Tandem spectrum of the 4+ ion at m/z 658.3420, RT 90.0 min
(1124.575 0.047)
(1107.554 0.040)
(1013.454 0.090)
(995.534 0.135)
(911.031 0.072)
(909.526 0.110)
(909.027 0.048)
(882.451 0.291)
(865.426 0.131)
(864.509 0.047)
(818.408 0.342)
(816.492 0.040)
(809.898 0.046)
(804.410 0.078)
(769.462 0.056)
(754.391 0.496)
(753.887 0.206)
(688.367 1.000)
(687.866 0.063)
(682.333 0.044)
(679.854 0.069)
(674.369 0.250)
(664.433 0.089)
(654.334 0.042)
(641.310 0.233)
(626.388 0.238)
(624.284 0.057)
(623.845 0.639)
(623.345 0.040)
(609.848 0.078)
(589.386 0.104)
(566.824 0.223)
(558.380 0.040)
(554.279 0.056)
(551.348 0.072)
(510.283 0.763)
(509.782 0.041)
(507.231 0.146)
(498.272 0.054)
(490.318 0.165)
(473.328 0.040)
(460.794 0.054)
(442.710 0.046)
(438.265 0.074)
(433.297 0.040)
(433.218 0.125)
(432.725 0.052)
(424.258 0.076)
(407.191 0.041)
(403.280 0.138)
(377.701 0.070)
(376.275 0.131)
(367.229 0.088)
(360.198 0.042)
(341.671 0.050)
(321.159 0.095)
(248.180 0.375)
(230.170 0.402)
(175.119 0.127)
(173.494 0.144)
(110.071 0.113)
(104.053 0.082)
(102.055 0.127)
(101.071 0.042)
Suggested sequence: [+229.1629]-K[+229.1629]MEGDLNEMEIQLSH[+57.0215]ANR
Match probability: 75%
Observed mass: 2629.339 Da
Ions assigned: 175.12 is y1; 360.20 is y3; 554.28 is y4; 641.31 is y5; 321.16 is y5^2; 754.39 is y6; 377.70 is y6^2; 882.45 is y7; 995.53 is y8; 498.27 is y8^2; 1124.58 is y9; 424.26 is b3^2; 510.28 is b5^2; 566.82 is b6^2; 623.85 is b7^2; 688.37 is b8^2; 753.89 is b9^2; 818.41 is b10^2; 624.28 is y5-NH3; 865.43 is y7-NH3; 432.73 is y7-H2O^2; 433.22 is y7-NH3^2; 1107.55 is y9-NH3; 1013.45 is y17-H2O^2; 679.85 is b8-NH3^2; 809.90 is b10-NH3^2; 101.07 is Q immonium; 102.06 is E immonium; 104.05 is M immonium; 110.07 is H immonium; 230.17 is cleaved tag

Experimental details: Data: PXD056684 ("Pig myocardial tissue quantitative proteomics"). The sample was sourced from Sus scrofa domesticus. Sample conditions: strain: Large White; material: myocardial tissue. Digestion of the proteins employed trypsin. Instrument: Orbitrap Fusion; fragmentation: HCD.